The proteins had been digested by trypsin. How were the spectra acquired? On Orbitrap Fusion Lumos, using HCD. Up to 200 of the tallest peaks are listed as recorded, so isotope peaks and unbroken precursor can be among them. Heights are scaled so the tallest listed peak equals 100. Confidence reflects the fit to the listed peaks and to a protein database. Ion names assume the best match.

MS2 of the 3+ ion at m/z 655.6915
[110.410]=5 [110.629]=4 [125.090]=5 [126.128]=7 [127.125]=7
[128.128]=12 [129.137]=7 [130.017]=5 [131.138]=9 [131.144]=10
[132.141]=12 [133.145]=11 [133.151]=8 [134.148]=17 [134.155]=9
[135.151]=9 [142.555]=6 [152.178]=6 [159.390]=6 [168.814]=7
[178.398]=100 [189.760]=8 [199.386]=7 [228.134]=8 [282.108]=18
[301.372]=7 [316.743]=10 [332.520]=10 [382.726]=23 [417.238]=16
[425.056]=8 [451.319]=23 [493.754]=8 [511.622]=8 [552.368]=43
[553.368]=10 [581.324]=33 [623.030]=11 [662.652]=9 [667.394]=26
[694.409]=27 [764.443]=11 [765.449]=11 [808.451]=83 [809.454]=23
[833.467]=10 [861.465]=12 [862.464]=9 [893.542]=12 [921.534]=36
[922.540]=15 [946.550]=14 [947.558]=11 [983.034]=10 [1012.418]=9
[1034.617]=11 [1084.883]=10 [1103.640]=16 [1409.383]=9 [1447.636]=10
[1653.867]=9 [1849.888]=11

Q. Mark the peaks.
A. 451.319: y1 +K[TMTpro], 552.368: y2 +T, 667.394: y3 +D, 764.443: y4 +P, 382.726: y4^2, 581.324: b2 +[TMTpro]-FE, 694.409: b3 +I, 808.451: b4 +N, 921.534: b5 +L, 1034.617: b6 +I, 833.467: y5-H3PO4, 417.238: y5-H3PO4^2, 946.550: y6-H3PO4, 1103.640: b7-H3PO4, 893.542: a5, 623.030: p-H3PO4^3, 983.034: p^2, 228.134: int IN, 126.128: reporter, 127.125: reporter, 128.128: reporter, 129.137: reporter, 131.138: reporter, 131.144: reporter, 132.141: reporter, 133.145: reporter, 133.151: reporter, 134.148: reporter, 134.155: reporter, 135.151: reporter, 553.368: y2 isotope, 765.449: y4 isotope, 809.454: b4 isotope, 922.540: b5 isotope, 947.558: y6-H3PO4 isotope

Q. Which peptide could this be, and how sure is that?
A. [TMTpro]-FEINLIS[Phospho]PDTK[TMTpro] (firm)